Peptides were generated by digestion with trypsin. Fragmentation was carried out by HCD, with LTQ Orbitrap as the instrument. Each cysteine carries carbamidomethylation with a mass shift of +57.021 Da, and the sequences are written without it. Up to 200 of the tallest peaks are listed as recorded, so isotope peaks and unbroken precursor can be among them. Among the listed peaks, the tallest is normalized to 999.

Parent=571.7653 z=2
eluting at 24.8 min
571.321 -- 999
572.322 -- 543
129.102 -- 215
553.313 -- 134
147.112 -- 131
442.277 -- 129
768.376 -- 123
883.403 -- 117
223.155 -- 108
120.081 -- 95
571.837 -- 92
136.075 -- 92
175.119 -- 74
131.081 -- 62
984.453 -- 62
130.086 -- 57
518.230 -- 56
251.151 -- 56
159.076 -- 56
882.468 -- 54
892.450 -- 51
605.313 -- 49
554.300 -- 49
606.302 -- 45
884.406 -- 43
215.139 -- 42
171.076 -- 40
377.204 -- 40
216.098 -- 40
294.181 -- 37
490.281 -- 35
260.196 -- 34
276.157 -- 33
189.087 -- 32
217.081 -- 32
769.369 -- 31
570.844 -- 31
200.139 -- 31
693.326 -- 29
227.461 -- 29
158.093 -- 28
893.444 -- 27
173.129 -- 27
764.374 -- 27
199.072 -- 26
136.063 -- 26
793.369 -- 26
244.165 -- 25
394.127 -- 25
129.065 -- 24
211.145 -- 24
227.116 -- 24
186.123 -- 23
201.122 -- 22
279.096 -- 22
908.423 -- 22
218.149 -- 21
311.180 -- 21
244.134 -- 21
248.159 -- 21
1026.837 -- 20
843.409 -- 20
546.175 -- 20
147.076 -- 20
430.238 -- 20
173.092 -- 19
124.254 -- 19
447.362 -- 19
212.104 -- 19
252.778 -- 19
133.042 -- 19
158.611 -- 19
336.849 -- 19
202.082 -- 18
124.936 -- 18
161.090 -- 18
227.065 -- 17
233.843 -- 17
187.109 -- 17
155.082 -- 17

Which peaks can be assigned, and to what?
147.112 y(1)
276.157 y(2)
377.204 y(3)
605.313 y(5)
768.376 y(6)
883.403 y(7)
984.453 y(8)
159.076 b(2)
129.102 y(1)-H2O
130.086 y(1)-NH3
131.081 a(2)
394.127 internal DYD
136.075 imm Y
884.406 y(7) iso1

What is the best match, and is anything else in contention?
ASTDYDLTEK
Confidence in the match: firm

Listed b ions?
b2.